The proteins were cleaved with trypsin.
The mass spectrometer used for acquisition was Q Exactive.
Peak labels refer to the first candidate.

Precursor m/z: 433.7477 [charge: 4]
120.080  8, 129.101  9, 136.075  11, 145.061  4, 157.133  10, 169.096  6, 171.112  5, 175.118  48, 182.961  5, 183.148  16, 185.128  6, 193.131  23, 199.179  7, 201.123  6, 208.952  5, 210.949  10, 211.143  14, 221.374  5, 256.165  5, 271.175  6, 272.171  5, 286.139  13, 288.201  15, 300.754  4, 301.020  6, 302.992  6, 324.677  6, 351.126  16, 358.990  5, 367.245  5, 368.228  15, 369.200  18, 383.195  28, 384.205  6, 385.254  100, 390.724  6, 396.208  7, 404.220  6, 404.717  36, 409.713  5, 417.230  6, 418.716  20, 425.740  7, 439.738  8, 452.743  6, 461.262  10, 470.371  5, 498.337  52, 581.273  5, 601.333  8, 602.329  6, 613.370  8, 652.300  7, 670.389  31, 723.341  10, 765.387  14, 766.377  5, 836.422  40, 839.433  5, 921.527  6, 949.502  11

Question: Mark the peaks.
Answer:
m/z 157.133: internal LA-CO
m/z 171.112: internal LG
m/z 175.118: y1+
m/z 183.148: internal LP-CO
m/z 185.128: internal LA
m/z 193.131: y3++
m/z 211.143: internal LP
m/z 256.165: internal LAA
m/z 271.175: y2-NH3+
m/z 286.139: internal LGD
m/z 288.201: y2+
m/z 367.245: y3-H2O+
m/z 368.228: y3-NH3+
m/z 383.195: b7++
m/z 385.254: y3+
m/z 409.713: b8-H2O++
m/z 418.716: b8++
m/z 498.337: y4+
m/z 581.273: b5+
m/z 613.370: y5+
m/z 670.389: y6+
m/z 765.387: b7+
m/z 836.422: b8+
m/z 949.502: b9+

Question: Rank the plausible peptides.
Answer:
- HKGEELAALLGDLPIR (0.99)

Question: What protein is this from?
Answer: dITP/XTP pyrophosphatase (NITMOv2_2362, A0A0K2GDU1), residues 12 to 27.

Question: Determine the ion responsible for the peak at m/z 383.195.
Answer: m/z 383.195, ion b7++, the first 7 residues (HKGEELA), charge 2+.